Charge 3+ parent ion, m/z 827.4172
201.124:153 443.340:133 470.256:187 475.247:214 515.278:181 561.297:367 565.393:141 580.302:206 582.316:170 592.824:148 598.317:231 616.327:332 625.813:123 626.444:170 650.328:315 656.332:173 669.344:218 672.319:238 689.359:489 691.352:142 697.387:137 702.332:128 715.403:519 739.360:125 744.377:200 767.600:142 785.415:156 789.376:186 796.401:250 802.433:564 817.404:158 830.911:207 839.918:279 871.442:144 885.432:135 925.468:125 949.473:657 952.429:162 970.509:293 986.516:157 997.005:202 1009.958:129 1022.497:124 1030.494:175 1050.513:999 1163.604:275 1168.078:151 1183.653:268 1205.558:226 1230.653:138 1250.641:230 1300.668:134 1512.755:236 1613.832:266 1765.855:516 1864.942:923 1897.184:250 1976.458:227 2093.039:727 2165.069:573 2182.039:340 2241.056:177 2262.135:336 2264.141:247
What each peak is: 201.124 -> b2; 470.256 -> b5-H2O; 475.247 -> y8^2; 561.297 -> y5; 582.316 -> y10^2; 598.317 -> b6-H2O; 616.327 -> b6; 625.813 -> y11^2; 672.319 -> y6-NH3; 689.359 -> y6; 697.387 -> b7-H2O; 715.403 -> b7; 785.415 -> b8-NH3; 796.401 -> y14^2; 802.433 -> b8; 830.911 -> y15-H2O^2; 839.918 -> y15^2; 871.442 -> b9-H2O; 949.473 -> y8; 970.509 -> b10-H2O; 997.005 -> y18^2; 1050.513 -> y9; 1163.604 -> y10; 1230.653 -> b12; 1250.641 -> y11; 1765.855 -> y16; 1864.942 -> y17; 2262.135 -> y21-H2O
Top hit: SLVSTQVSSVNQSLTM[Oxidation]LQNQTAK [confident, 99%]
Molecular formula: C102H178N30O39S
Calculated monoisotopic mass: 2479.2588 Da
Mass error: -11.7 ppm
Cleavages seen: 12 of 22

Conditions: Protein digestion was performed with trypsin. Instrument | timsTOF Pro.